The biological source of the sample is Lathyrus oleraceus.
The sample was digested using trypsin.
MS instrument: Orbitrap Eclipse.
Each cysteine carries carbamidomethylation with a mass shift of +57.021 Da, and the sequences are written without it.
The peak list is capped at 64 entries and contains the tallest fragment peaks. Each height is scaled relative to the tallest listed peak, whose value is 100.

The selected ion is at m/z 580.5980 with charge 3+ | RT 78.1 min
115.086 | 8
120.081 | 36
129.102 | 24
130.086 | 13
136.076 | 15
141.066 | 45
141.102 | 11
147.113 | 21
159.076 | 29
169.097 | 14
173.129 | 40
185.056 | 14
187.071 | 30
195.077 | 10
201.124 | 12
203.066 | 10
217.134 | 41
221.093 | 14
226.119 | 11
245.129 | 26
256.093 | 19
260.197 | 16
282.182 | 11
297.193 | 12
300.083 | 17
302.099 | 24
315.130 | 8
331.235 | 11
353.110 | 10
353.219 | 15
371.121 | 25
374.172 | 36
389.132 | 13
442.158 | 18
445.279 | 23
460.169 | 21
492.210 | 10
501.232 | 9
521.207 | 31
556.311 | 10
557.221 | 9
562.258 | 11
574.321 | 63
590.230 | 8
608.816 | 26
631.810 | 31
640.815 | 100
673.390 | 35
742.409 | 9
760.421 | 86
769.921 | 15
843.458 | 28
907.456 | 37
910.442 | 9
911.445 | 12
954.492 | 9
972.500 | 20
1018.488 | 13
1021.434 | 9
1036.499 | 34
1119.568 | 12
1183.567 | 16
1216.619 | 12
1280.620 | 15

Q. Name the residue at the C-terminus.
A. K = lysine.

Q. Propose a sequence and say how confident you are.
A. ADDSAPFEM(ox)SVENALK
Confidence in the match: almost certain, 99%
Other candidates: none

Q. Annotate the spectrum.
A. 147.113 is y1; 260.197 is y2; 331.235 is y3; 445.279 is y4; 574.321 is y5; 673.390 is y6; 760.421 is y7; 907.456 is y8; 1036.499 is y9; 1183.567 is y10; 1280.620 is y11; 640.815 is y11^2; 187.071 is b2; 302.099 is b3; 389.132 is b4; 460.169 is b5; 557.221 is b6; 129.102 is y1-H2O; 130.086 is y1-NH3; 556.311 is y5-H2O; 742.409 is y7-H2O; 843.458 is y8-CH4SO; 972.500 is y9-CH4SO; 1018.488 is y9-H2O; 1119.568 is y10-CH4SO; 1216.619 is y11-CH4SO; 608.816 is y11-CH4SO^2; 631.810 is y11-H2O^2; 371.121 is b4-H2O; 442.158 is b5-H2O; 159.076 is a2; 141.102 is internal AP-CO; 169.097 is internal AP; 185.056 is internal DS-H2O; 203.066 is internal DS; 217.134 is internal PF-CO; 245.129 is internal PF; 315.130 is internal ENA; 374.172 is internal PFE; 521.207 is internal PFEM(ox); 120.081 is immonium F

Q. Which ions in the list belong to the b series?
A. b2, b3, b4, b5 and b6.

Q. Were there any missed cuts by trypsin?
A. Missed cleavages: none.

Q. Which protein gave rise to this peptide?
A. Protein CHAPERONE-LIKE PROTEIN OF POR1, chloroplastic (KIW84_066254, A0A9D4WH93, Pisum sativum), residues 65 to 80.